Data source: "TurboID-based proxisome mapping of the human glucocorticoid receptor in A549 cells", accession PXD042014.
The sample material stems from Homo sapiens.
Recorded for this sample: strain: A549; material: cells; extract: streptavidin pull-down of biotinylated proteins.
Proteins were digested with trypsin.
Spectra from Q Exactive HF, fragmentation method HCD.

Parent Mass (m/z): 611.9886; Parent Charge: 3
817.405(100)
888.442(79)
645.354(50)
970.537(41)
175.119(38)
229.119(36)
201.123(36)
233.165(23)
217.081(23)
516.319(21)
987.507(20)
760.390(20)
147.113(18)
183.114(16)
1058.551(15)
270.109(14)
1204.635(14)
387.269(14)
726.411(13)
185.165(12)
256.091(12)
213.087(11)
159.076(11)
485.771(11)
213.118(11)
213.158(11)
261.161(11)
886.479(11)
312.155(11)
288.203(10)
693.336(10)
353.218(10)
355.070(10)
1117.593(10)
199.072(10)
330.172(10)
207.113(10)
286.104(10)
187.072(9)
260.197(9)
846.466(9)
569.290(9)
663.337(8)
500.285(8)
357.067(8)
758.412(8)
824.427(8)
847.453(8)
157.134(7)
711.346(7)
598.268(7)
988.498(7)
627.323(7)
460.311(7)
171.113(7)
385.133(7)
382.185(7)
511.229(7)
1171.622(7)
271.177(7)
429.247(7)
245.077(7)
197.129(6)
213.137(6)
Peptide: FLSESVLAVAGDEEVIR
Confidence in the match: 90%
PTMs: none; Chemical formula: C81H132N20O28; Monoisotopic mass: 1832.9520 Da; Explained intensity: 60%; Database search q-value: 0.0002; Source protein: p21-activated protein kinase-interacting protein 1 (PAK1IP1, Q9NWT1); Neutral mass: 1832.944 Da; Order taken from the database: F1-L2, S3-V6
Ion assignments:
internal-AV: 171.11
y1: 175.12
internal-LS-H2O: 183.11
internal-VL-CO: 185.17
internal-SE-H2O: 199.07
internal-LS: 201.12
internal-VL: 213.16
internal-SE: 217.08
internal-EV: 229.12
a2: 233.17
internal-DE: 245.08
b2: 261.16
y2-NH3: 271.18
y2: 288.20
y3: 387.27
y4: 516.32
y5: 645.35
b6: 663.34
b7-H2O: 758.41
y6: 760.39
y7: 817.41
b8: 847.45
y8: 888.44
y9: 987.51
y10: 1058.55
y11: 1171.62